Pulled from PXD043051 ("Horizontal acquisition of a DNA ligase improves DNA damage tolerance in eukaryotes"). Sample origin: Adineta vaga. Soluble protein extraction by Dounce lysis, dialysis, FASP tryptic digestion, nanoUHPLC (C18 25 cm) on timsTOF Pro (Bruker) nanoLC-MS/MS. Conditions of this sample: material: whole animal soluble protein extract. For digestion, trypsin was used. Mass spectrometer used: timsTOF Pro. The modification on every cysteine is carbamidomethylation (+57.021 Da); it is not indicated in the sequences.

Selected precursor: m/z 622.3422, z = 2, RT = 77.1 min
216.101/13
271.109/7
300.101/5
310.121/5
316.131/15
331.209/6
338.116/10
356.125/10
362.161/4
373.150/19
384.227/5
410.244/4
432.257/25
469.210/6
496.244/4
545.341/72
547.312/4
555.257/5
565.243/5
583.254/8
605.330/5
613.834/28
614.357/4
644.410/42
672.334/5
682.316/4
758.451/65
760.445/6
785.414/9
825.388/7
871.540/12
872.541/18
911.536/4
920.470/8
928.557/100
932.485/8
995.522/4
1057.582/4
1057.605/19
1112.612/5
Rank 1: WEGLNVITVGR - 0.99
PTMs: none
Formula: C56H90N16O16
Monoisotopic mass: 1242.6721 Da
Error: -1.8 ppm
Explained intensity: 73%
Cleavages seen: 8 of 10
Precursor neutral mass: 1242.670 Da
Termini: one end was not made by the enzyme
Order not shown by the fragments: V9-R11
Annotation: [(928.56, "y9"), (545.34, "y5"), (758.45, "y7"), (644.41, "y6"), (613.83, "p-NH3 2+"), (432.26, "y4"), (1057.61, "y10"), (373.15, "b3"), (316.13, "b2"), (871.54, "y8"), (583.25, "b5-NH3"), (331.21, "y3"), (384.23, "int GLNV"), (911.54, "y9-NH3"), (682.32, "b6-NH3"), (995.52, "b9-NH3")]